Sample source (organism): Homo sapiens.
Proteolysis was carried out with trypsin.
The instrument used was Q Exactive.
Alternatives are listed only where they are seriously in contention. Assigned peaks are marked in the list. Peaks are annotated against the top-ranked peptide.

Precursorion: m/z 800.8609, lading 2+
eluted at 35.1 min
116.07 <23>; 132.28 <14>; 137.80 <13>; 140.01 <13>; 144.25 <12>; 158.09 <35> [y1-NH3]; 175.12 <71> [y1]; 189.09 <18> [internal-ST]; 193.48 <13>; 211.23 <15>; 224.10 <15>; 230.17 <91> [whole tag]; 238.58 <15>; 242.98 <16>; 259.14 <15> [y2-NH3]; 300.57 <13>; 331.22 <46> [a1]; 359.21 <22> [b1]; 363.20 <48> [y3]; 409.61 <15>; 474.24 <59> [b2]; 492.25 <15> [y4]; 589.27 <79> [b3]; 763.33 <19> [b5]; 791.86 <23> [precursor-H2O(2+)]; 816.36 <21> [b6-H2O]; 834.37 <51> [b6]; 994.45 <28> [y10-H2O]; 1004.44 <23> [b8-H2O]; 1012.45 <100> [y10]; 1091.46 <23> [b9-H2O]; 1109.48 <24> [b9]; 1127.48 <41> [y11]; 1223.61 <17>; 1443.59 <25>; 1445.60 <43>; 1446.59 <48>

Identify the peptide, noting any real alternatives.
1. [+229.1629]-EDDSSASTSQ[+0.9840]STR (prob. 0.98)